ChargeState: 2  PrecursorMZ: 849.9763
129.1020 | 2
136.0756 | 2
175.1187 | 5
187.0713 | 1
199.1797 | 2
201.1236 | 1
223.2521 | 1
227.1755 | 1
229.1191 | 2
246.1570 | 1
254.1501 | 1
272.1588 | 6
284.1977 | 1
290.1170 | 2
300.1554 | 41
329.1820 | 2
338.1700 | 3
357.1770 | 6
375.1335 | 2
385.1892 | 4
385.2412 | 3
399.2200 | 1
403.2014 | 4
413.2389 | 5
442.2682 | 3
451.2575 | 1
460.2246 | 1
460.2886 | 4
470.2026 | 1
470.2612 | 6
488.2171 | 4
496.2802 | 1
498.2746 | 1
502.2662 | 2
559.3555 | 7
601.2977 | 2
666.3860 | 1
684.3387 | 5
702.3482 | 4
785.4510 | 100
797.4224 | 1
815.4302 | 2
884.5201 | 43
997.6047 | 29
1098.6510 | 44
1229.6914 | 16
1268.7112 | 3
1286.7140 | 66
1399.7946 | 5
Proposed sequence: ADIIGMTLVPEVTLAR (confidence 99%)
Formula: C75H131N19O23S
Calculated monoisotopic mass: 1697.9386 Da
Cleavages seen: 12 of 15
From protein: Purine nucleoside phosphorylase (NVIE_017220, A0A060HR46)
Precursor neutral mass: 1697.938 Da
Ion assignments: y1+ (175.1187); b2+ (187.0713); internal-II-CO (199.1797); internal-VT (201.1236); internal-II (227.1755); internal-DI (229.1191); y2+ (246.1570); a3+ (272.1588); internal-IIG (284.1977); internal-GMT (290.1170); b3+ (300.1554); a4+ (385.2412); internal-IGMT (403.2014); b4+ (413.2389); a5+ (442.2682); y4+ (460.2886); b5+ (470.2612); y5+ (559.3555); b6+ (601.2977); b7-H2O+ (684.3387); b7+ (702.3482); y7+ (785.4510); b8-H2O+ (797.4224); b8+ (815.4302); y8+ (884.5201); y9+ (997.6047); y10+ (1098.6510); y11+ (1229.6914); y12-H2O+ (1268.7112); y12+ (1286.7140); y13+ (1399.7946)

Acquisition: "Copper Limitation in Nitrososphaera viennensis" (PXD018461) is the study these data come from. The sample was prepared from Nitrososphaera viennensis EN76. Experimental condition: strain: EN76; material: cells; treatment: copper limitation (TETA chelator); time: 13 days; extract: TRIzol protein extract. The peptides result from digestion with trypsin. Acquired on Q Exactive Plus. Multiply charged fragments may be listed at their singly charged m/z, since the data were charge-deconvoluted.